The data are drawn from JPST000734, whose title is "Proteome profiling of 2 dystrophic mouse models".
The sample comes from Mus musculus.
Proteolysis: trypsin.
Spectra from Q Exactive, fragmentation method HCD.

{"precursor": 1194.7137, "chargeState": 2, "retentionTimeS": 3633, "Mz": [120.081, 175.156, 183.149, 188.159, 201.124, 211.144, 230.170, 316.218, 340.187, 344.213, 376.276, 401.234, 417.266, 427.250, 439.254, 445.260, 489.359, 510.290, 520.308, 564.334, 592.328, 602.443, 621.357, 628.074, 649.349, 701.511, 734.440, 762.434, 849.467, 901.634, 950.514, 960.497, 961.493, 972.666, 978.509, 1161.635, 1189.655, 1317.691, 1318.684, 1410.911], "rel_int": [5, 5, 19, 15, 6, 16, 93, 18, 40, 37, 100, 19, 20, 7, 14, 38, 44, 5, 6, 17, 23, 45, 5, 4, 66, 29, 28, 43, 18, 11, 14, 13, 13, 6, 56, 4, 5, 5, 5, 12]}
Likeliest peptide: [TMT6plex]-NTFGISEPLEVASIVIIK[TMT6plex], secure
Mods: a TMT 6/10/11-plex tag on the N-terminus and a TMT 6/10/11-plex tag on K18 | Calculated mass: 2387.4081 Da | Share of listed intensity explained: 94% | Bonds covered: 14 of 17 | Protein match: Titin (Ttn, A2ASS6) | Position in protein: 32591-32608 | Species: Mus musculus | Residues the ladder does not order: P8-E10, S13-I14
Assignments: 120.081 -> imm. F, 183.149 -> internal PL-CO, 201.124 -> internal IS, 211.144 -> internal PL, 230.170 -> whole tag, 316.218 -> a1, 340.187 -> internal EPL, 344.213 -> b1, 376.276 -> y1, 417.266 -> a2, 427.250 -> b2-H2O, 439.254 -> internal PLEV, 445.260 -> b2, 489.359 -> y2, 510.290 -> internal PLEVA, 564.334 -> a3, 592.328 -> b3, 602.443 -> y3, 621.357 -> a4, 649.349 -> b4, 701.511 -> y4, 734.440 -> a5, 762.434 -> b5, 849.467 -> b6, 901.634 -> y6, 950.514 -> a7, 960.497 -> b7-H2O, 961.493 -> b7-H2O M+1, 972.666 -> y7, 978.509 -> b7, 1317.691 -> b10, 1318.684 -> b10 M+1, 1410.911 -> y11